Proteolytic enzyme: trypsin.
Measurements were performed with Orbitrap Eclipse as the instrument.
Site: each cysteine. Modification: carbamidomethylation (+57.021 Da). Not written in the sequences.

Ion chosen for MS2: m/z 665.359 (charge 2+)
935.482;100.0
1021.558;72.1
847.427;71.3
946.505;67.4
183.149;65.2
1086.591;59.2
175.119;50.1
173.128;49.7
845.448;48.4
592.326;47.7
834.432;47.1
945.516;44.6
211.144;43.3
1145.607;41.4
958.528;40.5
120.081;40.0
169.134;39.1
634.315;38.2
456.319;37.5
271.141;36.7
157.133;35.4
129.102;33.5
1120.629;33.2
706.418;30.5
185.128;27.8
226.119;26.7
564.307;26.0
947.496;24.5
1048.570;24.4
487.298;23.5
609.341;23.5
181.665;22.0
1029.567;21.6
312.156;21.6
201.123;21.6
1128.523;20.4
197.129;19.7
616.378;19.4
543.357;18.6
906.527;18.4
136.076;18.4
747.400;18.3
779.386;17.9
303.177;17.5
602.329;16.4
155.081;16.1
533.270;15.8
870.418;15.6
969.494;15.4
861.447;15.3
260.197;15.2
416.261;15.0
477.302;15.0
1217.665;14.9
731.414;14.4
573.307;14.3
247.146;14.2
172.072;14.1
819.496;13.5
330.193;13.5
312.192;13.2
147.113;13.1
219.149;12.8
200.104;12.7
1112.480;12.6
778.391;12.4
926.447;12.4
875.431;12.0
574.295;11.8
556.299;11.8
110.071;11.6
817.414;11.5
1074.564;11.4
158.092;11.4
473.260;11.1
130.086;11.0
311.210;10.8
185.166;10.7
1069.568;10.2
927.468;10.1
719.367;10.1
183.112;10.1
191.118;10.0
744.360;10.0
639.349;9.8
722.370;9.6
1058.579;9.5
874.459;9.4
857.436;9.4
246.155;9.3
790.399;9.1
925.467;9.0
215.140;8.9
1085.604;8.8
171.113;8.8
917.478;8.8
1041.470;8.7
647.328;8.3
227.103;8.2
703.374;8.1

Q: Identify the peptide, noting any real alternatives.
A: LAAQVGAYHLMR [0.99]

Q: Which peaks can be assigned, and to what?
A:
| m/z | ion |
|---|---|
| 110.071 | Imm-H |
| 136.076 | Imm-Y |
| 157.133 | a2 |
| 158.092 | y1-NH3 |
| 175.119 | y1 |
| 185.128 | b2 |
| 556.299 | y4 |
| 573.307 | y10²⁺ |
| 719.367 | y5 |
| 790.399 | y6 |
| 847.427 | y7 |
| 946.505 | y8 |
| 1074.564 | y9 |
| 1145.607 | y10 |
Probable second peptide in the scan: IPVDSIYSPVLK [z=2] - y1 147.113, b2 211.144, y2 260.197, y4 456.319, y6 706.418, y7 819.496, y8 906.527, y9 1021.558, y10 1120.629